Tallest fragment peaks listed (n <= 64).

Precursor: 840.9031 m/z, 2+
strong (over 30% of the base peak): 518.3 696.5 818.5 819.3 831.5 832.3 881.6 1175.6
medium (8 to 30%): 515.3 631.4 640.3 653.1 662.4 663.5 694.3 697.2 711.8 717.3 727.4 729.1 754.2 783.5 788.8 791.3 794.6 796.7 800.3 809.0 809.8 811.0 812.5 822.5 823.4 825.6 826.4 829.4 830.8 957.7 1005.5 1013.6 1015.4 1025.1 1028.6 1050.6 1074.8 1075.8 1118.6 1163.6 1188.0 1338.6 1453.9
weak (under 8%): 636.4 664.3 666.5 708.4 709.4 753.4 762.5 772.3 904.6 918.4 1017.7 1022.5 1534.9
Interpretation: NLDYFM(ox)SYISNGIK
Estimated probability: 99%
Calculated monoisotopic mass: 1679.7865 Da
Precursor mass error: +3.1 ppm
Explained intensity: 33%
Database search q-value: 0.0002
Precursor neutral mass: 1679.792 Da
Residues whose order the peaks leave open: N1-L2, S10-I13
Matched peaks: 518.3 is y5, 631.4 is y6, 636.4 is b5-NH3, 727.4 is y12++, 772.3 is a6, 794.6 is y7, 800.3 is b6, 831.5 is precursor-H2O++, 881.6 is y8, 1022.5 is a8, 1028.6 is y9, 1163.6 is b9, 1175.6 is y10, 1338.6 is y11, 1534.9 is b13

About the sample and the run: The origin of the sample is Acidithiobacillus caldus. The sample: strain: DSM 8584; genome: GCF_000175575.2; setting: axenic continuous culture, 38 °C; medium: Mackintosh basal salt medium with 5 mM potassium tetrathionate, pH 2.0. The digestion used trypsin. Measured on LTQ Orbitrap Elite (CID). Fragment m/z values are accurate only to about 0.5.